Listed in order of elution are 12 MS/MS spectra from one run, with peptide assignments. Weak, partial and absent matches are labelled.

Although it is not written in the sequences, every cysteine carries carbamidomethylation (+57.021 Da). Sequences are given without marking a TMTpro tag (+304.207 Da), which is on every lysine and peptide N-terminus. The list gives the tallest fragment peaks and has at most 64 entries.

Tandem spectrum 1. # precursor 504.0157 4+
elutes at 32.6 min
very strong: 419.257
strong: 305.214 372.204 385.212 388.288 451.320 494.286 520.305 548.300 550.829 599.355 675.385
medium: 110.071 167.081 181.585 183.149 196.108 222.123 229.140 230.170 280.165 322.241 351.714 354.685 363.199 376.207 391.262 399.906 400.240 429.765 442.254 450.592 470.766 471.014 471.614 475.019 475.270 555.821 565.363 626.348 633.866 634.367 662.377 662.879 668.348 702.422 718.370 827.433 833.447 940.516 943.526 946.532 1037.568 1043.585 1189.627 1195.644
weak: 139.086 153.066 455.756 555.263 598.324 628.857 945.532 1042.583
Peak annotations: 419.26 = b1, 550.83 = y6^2, 548.30 = b2, 305.21 = cleaved tag, 494.29 = y5^2, 599.36 = y7^2, 520.31 = a2, 451.32 = y1, 391.26 = a1, 565.36 = y2, 110.07 = imm H, 634.37 = y8-H3PO4^2 iso1, 718.37 = b4-H3PO4, 633.87 = y8-H3PO4^2, 429.77 = y4^2, 702.42 = y3, 400.24 = y7^3 iso1, 399.91 = y7^3, 351.71 = y3^2
ID: NETS(ph)PLERHNK
Probability correct: 0.98

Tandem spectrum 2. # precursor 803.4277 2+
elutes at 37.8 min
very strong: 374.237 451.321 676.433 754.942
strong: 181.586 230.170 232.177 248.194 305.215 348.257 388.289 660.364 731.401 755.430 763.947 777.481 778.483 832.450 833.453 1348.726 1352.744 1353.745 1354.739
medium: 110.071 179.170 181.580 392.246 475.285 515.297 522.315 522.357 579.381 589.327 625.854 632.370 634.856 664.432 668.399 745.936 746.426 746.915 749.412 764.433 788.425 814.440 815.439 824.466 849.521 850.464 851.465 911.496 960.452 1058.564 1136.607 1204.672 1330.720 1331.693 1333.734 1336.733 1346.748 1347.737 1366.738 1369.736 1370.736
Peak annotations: 676.43 = y4, 451.32 = y1, 305.22 = cleaved tag, 832.45 = b6-H3PO4, 731.40 = b5-H3PO4, 777.48 = y5, 660.36 = b4-H3PO4, 589.33 = b3-H3PO4, 392.25 = b1, 522.36 = y2, 475.29 = b2-H3PO4, 579.38 = y3
ID: ST(ph)NAATPGAK
Probability correct: 0.55
Alternatives: S(ph)TNAATPGAK (0.45)
The fragments leave the site open.

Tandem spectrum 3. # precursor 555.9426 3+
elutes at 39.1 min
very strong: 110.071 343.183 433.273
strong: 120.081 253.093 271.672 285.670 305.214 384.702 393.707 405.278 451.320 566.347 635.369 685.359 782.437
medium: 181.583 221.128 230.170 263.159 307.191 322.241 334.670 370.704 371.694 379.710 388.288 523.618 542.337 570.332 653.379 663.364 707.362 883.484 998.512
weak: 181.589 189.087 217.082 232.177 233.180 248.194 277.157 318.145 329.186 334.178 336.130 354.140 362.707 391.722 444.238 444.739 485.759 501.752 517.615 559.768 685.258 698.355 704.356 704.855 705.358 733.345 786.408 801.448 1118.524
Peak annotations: 433.27 = b1, 343.18 = b3^2, 110.07 = imm H, 451.32 = y1, 305.21 = cleaved tag, 285.67 = b2^2, 635.37 = y3-H3PO4, 120.08 = imm F, 782.44 = y4-H3PO4, 384.70 = b4-H2O^2, 253.09 = int(HD), 405.28 = a1, 685.36 = b3, 566.35 = y2, 393.71 = b4^2, 570.33 = b2, 883.48 = y5-H3PO4, 542.34 = a2, 998.51 = y6-H3PO4, 334.67 = b3-NH3^2, 217.08 = int(DT), 786.41 = b4, 334.18 = b3-H2O^2, 391.72 = y4-H3PO4^2, 354.14 = int(HDT), 733.35 = y3, 336.13 = int(HDT-H2O), 501.75 = b6-H3PO4^2, 277.16 = b2-NH3^2, 189.09 = int(DT-CO)
ID: QHDTFS(ph)DK
Probability correct: 0.99

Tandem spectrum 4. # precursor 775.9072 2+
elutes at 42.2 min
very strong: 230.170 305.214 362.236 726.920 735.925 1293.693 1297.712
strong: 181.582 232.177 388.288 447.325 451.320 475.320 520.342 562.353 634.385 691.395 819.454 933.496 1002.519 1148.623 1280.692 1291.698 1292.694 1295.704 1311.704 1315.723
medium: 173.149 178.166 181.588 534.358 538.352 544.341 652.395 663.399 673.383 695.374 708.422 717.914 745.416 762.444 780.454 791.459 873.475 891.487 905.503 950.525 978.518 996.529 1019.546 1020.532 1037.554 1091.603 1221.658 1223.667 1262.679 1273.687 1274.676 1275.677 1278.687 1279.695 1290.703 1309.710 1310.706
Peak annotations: 726.92 = precursor-H3PO4^2, 305.21 = cleaved tag, 362.24 = b1, 475.32 = b2, 451.32 = y1, 691.40 = b4, 819.45 = b5, 520.34 = y2-H3PO4, 634.39 = y3-H3PO4, 933.50 = b6, 562.35 = b3, 447.33 = a2, 1002.52 = b7-H3PO4, 762.44 = y4-H3PO4, 663.40 = a4, 978.52 = y6-H3PO4, 891.49 = y5-H3PO4, 791.46 = a5, 534.36 = a3, 1091.60 = y7-H3PO4, 905.50 = a6, 673.38 = b4-H2O, 544.34 = b3-H2O
ID: GLSEQNS(ph)K
Probability correct: 0.99

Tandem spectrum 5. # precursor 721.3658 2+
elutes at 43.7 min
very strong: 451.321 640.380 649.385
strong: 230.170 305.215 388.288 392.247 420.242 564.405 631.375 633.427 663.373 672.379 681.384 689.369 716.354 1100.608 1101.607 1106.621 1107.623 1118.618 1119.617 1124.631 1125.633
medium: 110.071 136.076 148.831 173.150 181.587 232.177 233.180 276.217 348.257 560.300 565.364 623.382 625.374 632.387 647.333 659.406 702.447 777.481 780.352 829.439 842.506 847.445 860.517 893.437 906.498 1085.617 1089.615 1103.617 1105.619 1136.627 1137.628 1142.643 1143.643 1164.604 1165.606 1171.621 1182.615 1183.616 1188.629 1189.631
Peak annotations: 451.32 = y1, 420.24 = b1, 305.22 = cleaved tag, 672.38 = precursor-H3PO4^2, 392.25 = a1, 564.41 = y2, 633.43 = y3-H3PO4, 689.37 = precursor-CH4SO^2, 780.35 = b5-H3PO4, 560.30 = b3-CH4SO, 647.33 = b4-CH4SO, 893.44 = b6-H3PO4, 777.48 = y5-H3PO4
ID: DM(ox)GSS(ph)LK
Probability correct: 0.90
Alternatives: DM(ox)GS(ph)SLK (0.10)
The fragments leave the site open.

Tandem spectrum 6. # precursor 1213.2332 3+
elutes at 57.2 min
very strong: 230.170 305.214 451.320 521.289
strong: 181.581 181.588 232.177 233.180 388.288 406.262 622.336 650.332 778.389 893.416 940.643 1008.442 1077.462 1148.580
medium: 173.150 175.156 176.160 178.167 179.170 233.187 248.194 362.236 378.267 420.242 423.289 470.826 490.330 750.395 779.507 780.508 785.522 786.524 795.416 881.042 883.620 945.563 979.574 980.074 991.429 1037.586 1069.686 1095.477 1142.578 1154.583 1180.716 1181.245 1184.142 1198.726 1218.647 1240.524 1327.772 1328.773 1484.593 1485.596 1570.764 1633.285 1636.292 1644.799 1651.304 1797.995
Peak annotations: 521.29 = b2, 305.21 = cleaved tag, 451.32 = y1, 893.42 = b5, 1008.44 = b6, 406.26 = b1, 650.33 = b3, 940.64 = y3, 778.39 = b4, 622.34 = a3, 1077.46 = b7-H3PO4, 1069.69 = y4, 980.07 = y9-H3PO4^2 iso1, 1198.73 = y5, 378.27 = a1, 750.40 = a4, 470.83 = y3^2, 979.57 = y9-H3PO4^2, 1328.77 = y6 iso1, 883.62 = y2, 1240.52 = b8-H3PO4, 1180.72 = y5-H2O, 1327.77 = y6, 1484.59 = b10-H3PO4
ID: TDEQDDS(ph)YEDS(ph)EKEEEGKK
Probability correct: 0.85
Alternatives: TDEQDDSY(ph)EDS(ph)EKEEEGKK (0.15)
The fragments leave the site open.

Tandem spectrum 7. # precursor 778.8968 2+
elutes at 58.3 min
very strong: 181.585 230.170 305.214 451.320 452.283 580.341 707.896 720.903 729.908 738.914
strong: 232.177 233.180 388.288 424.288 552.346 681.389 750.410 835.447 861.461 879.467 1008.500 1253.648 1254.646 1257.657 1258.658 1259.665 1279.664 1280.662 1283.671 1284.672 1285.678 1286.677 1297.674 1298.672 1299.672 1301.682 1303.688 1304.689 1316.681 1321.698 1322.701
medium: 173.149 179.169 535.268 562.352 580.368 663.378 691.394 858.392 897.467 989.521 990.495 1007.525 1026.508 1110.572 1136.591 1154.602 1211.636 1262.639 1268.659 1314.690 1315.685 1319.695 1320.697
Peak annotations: 729.91 = precursor-H3PO4^2, 452.28 = b1, 305.21 = cleaved tag, 580.34 = b2, 451.32 = y1, 424.29 = a1, 681.39 = b3, 750.41 = b4-H3PO4, 1008.50 = b6-H3PO4, 552.35 = a2, 580.37 = y2, 691.39 = y3-H2O, 1007.53 = y6-H3PO4, 562.35 = y2-H2O, 663.38 = b3-H2O, 858.39 = y4-H2O
ID: FQTS(ph)EEK
Probability correct: 0.98

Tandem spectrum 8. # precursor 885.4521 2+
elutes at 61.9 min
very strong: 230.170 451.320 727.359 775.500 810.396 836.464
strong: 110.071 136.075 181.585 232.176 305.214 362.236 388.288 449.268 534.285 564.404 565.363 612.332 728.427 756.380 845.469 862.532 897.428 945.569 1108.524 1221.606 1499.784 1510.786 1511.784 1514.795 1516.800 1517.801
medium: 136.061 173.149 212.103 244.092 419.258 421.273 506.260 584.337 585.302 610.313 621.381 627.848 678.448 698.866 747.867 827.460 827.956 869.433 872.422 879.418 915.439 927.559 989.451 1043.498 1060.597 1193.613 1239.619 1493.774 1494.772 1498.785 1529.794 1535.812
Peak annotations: 451.32 = y1, 775.50 = y4, 836.46 = precursor-H3PO4^2, 727.36 = b4, 810.40 = b5-H3PO4, 305.21 = cleaved tag, 897.43 = b6-H3PO4, 862.53 = y5, 564.40 = y2, 449.27 = b2, 362.24 = b1, 612.33 = b3, 945.57 = y6-H3PO4, 1108.52 = b8-H3PO4, 136.08 = imm Y, 1221.61 = b9-H3PO4, 212.10 = int(PN), 584.34 = a3, 1060.60 = y7-H3PO4, 421.27 = a2, 678.45 = y3
ID: GSYDT(ph)SPNLK
Probability correct: 0.75
Alternatives: GSYDTS(ph)PNLK (0.25)
The fragments leave the site open.

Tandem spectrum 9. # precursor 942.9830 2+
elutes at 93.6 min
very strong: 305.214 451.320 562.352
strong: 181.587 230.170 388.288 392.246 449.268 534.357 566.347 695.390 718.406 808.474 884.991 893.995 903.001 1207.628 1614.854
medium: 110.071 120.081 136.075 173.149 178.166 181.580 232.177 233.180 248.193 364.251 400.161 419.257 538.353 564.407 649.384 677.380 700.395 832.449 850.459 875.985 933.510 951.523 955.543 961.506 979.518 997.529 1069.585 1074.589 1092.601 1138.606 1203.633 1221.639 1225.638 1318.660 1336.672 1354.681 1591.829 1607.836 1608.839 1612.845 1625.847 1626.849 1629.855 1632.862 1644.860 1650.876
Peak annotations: 451.32 = y1, 305.21 = cleaved tag, 562.35 = b3, 449.27 = b2, 894.00 = precursor-H3PO4^2, 392.25 = b1, 566.35 = y2, 534.36 = a3, 695.39 = y3, 718.41 = b5-H3PO4, 808.47 = y4, 832.45 = b6-H3PO4, 649.38 = b4, 1336.67 = b10-H3PO4, 979.52 = b7-H3PO4, 1138.61 = y7-H3PO4, 1069.59 = y6, 955.54 = y5, 1225.64 = y8-H3PO4, 1092.60 = b8-H3PO4, 677.38 = y3-H2O, 364.25 = a1, 1221.64 = b9-H3PO4, 120.08 = imm F
ID: SGISS(ph)NFIEDK
Probability correct: 0.99

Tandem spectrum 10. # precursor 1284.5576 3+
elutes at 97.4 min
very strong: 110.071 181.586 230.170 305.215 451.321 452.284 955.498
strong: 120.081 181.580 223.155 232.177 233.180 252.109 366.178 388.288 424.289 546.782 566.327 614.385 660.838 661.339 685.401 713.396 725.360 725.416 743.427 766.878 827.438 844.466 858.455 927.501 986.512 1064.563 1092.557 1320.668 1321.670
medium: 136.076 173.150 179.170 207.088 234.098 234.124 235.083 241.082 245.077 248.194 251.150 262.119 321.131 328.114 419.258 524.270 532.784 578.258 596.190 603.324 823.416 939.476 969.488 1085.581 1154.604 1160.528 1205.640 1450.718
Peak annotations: 110.07 = imm H, 451.32 = y1, 955.50 = b5, 305.22 = cleaved tag, 452.28 = b1, 614.39 = y2, 743.43 = y3, 827.44 = b4, 252.11 = int(HN), 566.33 = b2, 1092.56 = b6, 766.88 = b10-H3PO4^2, 546.78 = b6^2, 424.29 = a1, 713.40 = b3, 858.46 = y4, 661.34 = b8^2 iso1, 986.51 = y5, 120.08 = imm F, 1321.67 = b8 iso1, 725.42 = y3-H2O, 660.84 = b8^2, 223.16 = int(HI-CO), 1064.56 = a6, 1320.67 = b8, 725.36 = b9^2, 927.50 = a5, 366.18 = int(HID), 685.40 = a3, 1205.64 = b7, 262.12 = int(NF), 251.15 = int(HI), 245.08 = int(DE), 136.08 = imm Y, 603.32 = b7^2, 1154.60 = y7-H3PO4, 234.12 = int(NF-CO), 969.49 = y5-NH3, 823.42 = b11-H3PO4^2, 1085.58 = y6
ID: FNFNQHIDET(ph)IHNSCDENS(ph)VQDEYK
Probability correct: 0.75
Alternatives: FNFNQHIDET(ph)IHNS(ph)CDENSVQDEYK (0.20)
The fragments leave the site open.

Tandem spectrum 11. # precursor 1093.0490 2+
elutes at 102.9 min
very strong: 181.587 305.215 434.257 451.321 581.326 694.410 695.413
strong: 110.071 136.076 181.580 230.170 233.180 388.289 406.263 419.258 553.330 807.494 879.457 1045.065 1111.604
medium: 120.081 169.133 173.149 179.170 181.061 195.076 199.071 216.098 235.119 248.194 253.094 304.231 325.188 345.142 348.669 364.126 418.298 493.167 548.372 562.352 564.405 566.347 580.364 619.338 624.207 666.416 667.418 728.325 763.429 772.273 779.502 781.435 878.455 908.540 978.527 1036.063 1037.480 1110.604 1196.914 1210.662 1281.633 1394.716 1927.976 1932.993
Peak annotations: 451.32 = y1, 434.26 = b1, 581.33 = b2, 305.22 = cleaved tag, 694.41 = b3, 807.49 = b4, 406.26 = a1, 553.33 = a2, 763.43 = y4-H3PO4, 580.36 = y2, 666.42 = a3, 1110.60 = b7, 562.35 = y2-H2O, 878.46 = y5-H3PO4, 908.54 = b5, 120.08 = imm F, 779.50 = a4
ID: EFIITSDVDS(ph)NEK
Probability correct: 0.95

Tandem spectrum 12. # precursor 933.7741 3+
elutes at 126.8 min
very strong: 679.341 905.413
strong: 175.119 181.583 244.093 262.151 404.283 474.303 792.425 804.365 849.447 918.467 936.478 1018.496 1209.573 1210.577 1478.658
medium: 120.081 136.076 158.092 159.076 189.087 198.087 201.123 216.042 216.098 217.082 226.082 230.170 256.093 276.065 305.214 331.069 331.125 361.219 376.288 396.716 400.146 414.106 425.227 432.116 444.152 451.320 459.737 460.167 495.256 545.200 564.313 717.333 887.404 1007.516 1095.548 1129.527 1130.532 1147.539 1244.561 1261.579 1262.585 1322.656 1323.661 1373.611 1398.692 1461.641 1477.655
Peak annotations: 679.34 = b3, 905.41 = y7, 404.28 = b1, 1210.58 = b9 iso1, 262.15 = y2, 1209.57 = b9, 792.43 = b4, 849.45 = b5, 175.12 = y1, 1018.50 = y8, 804.37 = y6, 936.48 = b6, 918.47 = b6-H2O, 244.09 = int(EN), 474.30 = y4, 305.21 = cleaved tag, 201.12 = int(IS), 361.22 = y3, 216.04 = imm Y(ph), 717.33 = y5, 226.08 = int(EN-H2O), 1262.59 = y10 iso1, 1007.52 = b7, 564.31 = b2, 217.08 = int(SE), 460.17 = int(SENE), 444.15 = int(SY(ph)L), 1261.58 = y10, 1130.53 = y9-H2O iso1, 198.09 = int(GSA-H2O), 432.12 = int(TSY(ph)), 545.20 = int(ITSY(ph)), 1323.66 = b10 iso1, 331.07 = int(SY(ph)), 1477.66 = y12, 376.29 = a1, 159.08 = int(SA), 331.13 = int(SEN), 1129.53 = y9-H2O, 216.10 = int(GSA), 1322.66 = b10, 887.40 = y7-H2O, 414.11 = int(TSY(ph)-H2O), 158.09 = y1-NH3, 1147.54 = y9, 136.08 = imm Y, 189.09 = int(TS), 1244.56 = y10-NH3, 276.07 = int(CD)
ID: VCDLGSASDISENEITSY(ph)LVSR
Probability correct: 0.99

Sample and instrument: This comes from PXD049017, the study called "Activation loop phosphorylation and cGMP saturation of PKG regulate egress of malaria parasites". The sample was obtained from Plasmodium falciparum 3D7. Recorded for this sample: strain: 3D7; material: schizonts; treatment: compound 2 for 2 h then washout for 15 min; extract: phosphopeptides (SMOAC TiO2 and Fe-NTA), high pH reversed-phase fraction; tmt mix: PKG-GFP control, pkg T695A and pkg T695E lines (rapamycin treated), 3 biological x 2 technical replicates; fraction: 4. Digest: trypsin. Instrument and fragmentation method: Orbitrap Eclipse, HCD.